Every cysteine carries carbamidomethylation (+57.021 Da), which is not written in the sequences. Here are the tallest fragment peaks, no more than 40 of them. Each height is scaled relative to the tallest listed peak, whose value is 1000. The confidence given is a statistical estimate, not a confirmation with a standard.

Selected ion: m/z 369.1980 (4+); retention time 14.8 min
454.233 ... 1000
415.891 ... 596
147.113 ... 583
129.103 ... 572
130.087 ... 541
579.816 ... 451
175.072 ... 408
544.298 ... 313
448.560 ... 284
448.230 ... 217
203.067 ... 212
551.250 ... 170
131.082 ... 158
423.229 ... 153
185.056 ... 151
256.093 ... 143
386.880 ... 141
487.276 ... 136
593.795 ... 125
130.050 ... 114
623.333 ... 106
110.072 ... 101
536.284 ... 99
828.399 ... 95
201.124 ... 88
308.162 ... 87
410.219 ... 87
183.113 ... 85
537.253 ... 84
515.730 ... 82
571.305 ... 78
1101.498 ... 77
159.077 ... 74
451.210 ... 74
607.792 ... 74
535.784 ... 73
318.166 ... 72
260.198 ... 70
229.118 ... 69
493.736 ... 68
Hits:
  IDSANKNRDEAIK, very high, 99%
Elemental formula: C60H104N20O23
Calculated mass: 1472.7583 Da
Precursor neutral mass: 1472.763 Da
Residues the ladder does not order: N7-A11
Annotation: 129.103 y1-H2O+, 130.087 y1-NH3+, 131.082 internal-SA-CO, 147.113 y1+, 159.077 internal-SA, 175.072 internal-DS-CO, 185.056 internal-DS-H2O, 201.124 a2+, 203.067 internal-DS, 229.118 b2+, 260.198 y2+, 386.880 y10+++, 415.891 y11+++, 423.229 y7++, 454.233 y12+++, 487.276 y8++, 535.784 y9-NH3++, 544.298 y9++, 571.305 y10-NH3++, 579.816 y10++, 607.792 b11++, 623.333 y11++

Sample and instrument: The material is from Homo sapiens. The sample: strain: HUVEC; material: endothelial cell lysate immunoprecipitate; treatment: VEGF; time: 30 min; extract: control IP (mouse IgG); method: nanoLC-MS/MS Q Exactive, label-free DDA. The peptide ions were fragmented by HCD.